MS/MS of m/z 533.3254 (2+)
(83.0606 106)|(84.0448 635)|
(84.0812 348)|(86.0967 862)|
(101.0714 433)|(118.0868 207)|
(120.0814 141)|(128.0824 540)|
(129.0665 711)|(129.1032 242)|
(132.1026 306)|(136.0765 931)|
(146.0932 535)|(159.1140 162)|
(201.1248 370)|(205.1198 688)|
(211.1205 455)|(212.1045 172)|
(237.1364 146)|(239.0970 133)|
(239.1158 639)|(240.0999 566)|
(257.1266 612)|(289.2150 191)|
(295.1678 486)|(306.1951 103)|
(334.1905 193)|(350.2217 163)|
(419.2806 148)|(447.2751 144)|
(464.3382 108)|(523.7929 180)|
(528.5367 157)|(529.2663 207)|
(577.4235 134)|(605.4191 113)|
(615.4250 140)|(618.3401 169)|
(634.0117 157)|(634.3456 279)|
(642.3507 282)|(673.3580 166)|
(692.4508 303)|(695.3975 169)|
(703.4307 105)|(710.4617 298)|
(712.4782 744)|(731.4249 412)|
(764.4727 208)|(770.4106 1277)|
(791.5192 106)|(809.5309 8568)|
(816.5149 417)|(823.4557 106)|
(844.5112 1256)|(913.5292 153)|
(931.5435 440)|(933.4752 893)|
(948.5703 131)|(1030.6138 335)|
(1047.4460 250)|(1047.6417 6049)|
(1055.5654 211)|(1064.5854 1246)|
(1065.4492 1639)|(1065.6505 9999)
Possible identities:
- QQPRTPILL, tentative
Precursor neutral mass: 1064.636 Da
Assignments: [(84.0448, "immonium Q-17"), (86.0967, "immonium L/I"), (101.0714, "a1"), (132.1026, "y1"), (239.1158, "b2-18"), (240.0999, "b2-17"), (257.1266, "b2"), (712.4782, "y6"), (791.5192, "y7-18"), (809.5309, "y7")]

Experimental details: The sample derives from Homo sapiens. Sample details: run type: fraction series; strain: SK-N-MC expressing HLA-A*02:01; material: cells; health: Ewing sarcoma; treatment: untreated; extract: HLA class I peptides (bb7.2 immunoprecipitation); fraction: 10. Prep note: protease digestion skipped. The mass spectrometer used for acquisition was Orbitrap Fusion.